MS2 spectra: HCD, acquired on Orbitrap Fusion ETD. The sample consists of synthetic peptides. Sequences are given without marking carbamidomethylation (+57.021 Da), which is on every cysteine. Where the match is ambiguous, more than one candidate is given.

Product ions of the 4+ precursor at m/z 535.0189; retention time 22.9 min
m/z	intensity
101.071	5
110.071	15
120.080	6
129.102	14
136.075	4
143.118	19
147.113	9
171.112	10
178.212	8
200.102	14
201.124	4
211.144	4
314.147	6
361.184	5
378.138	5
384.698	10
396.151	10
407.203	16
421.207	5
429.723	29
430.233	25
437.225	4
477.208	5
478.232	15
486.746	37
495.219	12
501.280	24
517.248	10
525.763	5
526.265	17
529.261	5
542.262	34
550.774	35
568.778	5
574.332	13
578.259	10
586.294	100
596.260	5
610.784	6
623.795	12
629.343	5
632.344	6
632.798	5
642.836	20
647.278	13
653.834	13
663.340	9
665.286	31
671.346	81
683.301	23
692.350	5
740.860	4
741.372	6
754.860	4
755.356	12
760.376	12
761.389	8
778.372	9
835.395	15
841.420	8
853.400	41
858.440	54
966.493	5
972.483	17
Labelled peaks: {"147.11": "y1 +K", "632.34": "y5", "761.39": "y6 +E", "858.44": "y7 +P", "429.72": "y7++", "972.48": "y8 +N", "486.75": "y8++", "550.77": "y9++ +Q", "586.29": "y10++ +A", "642.84": "y11++ +L", "671.35": "y12++ +G", "396.15": "b3 +EEH", "495.22": "b4 +V", "596.26": "b5 +T", "683.30": "b6 +S", "853.40": "b8 +LG", "966.49": "b9 +L", "129.10": "y1-H2O", "501.28": "y4-NH3", "841.42": "y7-NH3", "421.21": "y7-NH3++", "478.23": "y8-NH3++", "542.26": "y9-NH3++", "378.14": "b3-H2O", "477.21": "b4-H2O", "578.26": "b5-H2O", "665.29": "b6-H2O", "778.37": "b7-H2O", "835.40": "b8-H2O", "143.12": "internal LG-CO", "171.11": "internal LG", "200.10": "internal AQ", "201.12": "internal VT", "314.15": "internal AQN", "101.07": "Q immonium", "110.07": "H immonium", "430.23": "y7++ 13C"}
Top candidate: EEHVTSLGLAQNPENQSRK (99%)
PTMs: none; Calculated monoisotopic mass: 2136.0560 Da; Intensity explained: 78%; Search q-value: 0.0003